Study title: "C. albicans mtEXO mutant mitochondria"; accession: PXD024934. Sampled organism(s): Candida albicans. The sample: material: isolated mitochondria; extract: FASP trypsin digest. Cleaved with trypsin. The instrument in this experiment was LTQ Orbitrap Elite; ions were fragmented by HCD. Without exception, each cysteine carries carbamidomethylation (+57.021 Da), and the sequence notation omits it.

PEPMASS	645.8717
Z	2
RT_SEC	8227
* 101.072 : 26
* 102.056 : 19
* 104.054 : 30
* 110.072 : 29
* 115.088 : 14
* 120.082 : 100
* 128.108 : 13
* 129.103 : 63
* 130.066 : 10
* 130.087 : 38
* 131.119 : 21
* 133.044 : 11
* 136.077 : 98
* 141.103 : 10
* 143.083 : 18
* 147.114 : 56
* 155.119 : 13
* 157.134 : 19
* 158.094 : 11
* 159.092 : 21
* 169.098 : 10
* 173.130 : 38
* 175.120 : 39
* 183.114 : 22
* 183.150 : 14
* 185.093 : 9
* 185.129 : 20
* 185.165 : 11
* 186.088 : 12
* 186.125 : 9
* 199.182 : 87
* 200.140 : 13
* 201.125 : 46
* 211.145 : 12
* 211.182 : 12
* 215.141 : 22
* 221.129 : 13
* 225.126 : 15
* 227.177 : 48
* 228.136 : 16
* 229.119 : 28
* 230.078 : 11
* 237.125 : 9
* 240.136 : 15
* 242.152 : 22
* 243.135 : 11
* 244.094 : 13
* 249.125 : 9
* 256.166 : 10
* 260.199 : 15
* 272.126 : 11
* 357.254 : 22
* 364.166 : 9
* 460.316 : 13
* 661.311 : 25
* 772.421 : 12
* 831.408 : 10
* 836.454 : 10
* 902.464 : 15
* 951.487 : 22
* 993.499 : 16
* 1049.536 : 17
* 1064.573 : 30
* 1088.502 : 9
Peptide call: ILIDNFDSLLK (0.99)
Elemental formula: C60H99N13O18
Calculated monoisotopic mass: 1289.7231 Da
Precursor mass error: +4.4 ppm
Cleavages seen: 6 of 10
Observed mass: 1289.729 Da
Assignments: 147.114 y1; 260.199 y2; 460.316 y4; 836.454 y7; 951.487 y8; 1064.573 y9; 227.177 b2; 129.103 y1-18; 130.087 y1-17; 199.182 a2; 120.082 imm(F)